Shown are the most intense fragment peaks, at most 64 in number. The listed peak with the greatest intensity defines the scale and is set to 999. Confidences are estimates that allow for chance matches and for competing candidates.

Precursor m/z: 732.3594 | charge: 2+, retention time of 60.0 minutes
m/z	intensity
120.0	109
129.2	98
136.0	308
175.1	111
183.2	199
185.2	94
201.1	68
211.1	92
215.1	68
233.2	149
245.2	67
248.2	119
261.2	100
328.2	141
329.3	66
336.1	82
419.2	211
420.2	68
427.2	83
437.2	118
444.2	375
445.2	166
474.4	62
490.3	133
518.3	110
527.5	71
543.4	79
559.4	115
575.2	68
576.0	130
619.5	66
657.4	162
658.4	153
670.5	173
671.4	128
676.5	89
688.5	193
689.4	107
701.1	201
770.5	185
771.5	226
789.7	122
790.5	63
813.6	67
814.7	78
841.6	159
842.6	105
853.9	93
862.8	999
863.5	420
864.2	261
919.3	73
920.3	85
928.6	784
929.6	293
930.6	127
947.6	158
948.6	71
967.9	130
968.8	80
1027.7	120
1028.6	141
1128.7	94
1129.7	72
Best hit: DGYTVSALNVPGDR (confident, 99%)
PTMs: none
Mass error: -0.7 ppm
Protein match: Uncharacterized protein (TGME49_217688, S8FZU9)
Taxon: Toxoplasma gondii
Precursor neutral mass: 1462.704 Da
Order not fixed by the main ion series: D1-Y3, P11-D13
Fragment assignments: 136.0 [immonium Y], 175.1 [y1], 336.1 [b3], 419.2 [b4-H2O], 420.2 [b4-H2O isotope], 427.2 [y4-NH3], 437.2 [b4], 444.2 [y4], 518.3 [b5-H2O], 543.4 [y5], 657.4 [y6], 770.5 [y7], 841.6 [y8], 842.6 [y8 isotope], 928.6 [y9], 929.6 [y9 isotope], 1027.7 [y10], 1128.7 [y11], 1129.7 [y11 isotope]

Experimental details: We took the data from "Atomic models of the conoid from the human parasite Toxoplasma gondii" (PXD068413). The sample material stems from Toxoplasma gondii. Protein digestion was performed with trypsin. Spectra were acquired on Orbitrap Eclipse. MS2 resolution: low (0.5 m/z tolerance).